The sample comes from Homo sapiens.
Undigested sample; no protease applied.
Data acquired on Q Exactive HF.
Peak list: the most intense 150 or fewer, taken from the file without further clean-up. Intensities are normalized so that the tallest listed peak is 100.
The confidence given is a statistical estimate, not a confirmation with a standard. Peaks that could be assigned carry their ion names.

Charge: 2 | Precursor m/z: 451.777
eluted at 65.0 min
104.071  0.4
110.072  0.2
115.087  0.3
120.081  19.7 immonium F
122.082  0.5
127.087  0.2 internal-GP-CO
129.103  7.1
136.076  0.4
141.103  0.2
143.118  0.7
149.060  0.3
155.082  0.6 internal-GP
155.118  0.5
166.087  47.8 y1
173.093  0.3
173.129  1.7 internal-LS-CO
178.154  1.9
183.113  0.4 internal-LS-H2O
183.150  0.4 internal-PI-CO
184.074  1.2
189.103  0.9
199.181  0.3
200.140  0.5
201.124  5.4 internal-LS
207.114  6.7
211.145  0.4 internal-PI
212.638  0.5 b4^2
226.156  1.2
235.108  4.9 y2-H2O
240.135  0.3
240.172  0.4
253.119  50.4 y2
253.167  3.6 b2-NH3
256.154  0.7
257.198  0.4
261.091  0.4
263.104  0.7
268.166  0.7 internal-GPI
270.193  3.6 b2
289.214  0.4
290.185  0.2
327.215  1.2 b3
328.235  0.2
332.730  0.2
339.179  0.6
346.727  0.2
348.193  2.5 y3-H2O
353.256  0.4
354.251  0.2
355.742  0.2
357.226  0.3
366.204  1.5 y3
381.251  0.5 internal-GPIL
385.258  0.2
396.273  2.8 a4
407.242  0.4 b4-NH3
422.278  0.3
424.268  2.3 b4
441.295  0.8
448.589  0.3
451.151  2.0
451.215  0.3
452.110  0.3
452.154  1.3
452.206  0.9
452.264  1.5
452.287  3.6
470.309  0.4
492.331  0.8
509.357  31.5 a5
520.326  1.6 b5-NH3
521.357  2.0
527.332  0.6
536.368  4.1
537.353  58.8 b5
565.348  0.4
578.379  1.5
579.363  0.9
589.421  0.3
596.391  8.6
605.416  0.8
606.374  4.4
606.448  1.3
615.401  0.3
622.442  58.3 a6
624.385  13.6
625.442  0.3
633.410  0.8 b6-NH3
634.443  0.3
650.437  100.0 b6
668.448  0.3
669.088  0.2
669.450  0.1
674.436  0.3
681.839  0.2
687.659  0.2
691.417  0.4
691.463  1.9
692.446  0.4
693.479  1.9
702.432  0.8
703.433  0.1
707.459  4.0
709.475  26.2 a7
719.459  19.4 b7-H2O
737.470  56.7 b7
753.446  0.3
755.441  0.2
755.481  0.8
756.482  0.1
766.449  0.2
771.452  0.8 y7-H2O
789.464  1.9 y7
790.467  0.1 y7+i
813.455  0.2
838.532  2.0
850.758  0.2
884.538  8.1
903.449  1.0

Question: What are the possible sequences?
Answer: IRGPILSF 0.99

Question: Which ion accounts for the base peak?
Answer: Ion b6 is the peak at m/z 650.437: the first 6 residues (IRGPIL), charge 1+.

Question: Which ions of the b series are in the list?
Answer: b2, b3, b4, b5, b6 and b7.

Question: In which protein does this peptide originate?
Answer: Replication factor C subunit 5 (RFC5, P40937), residues 101 to 108.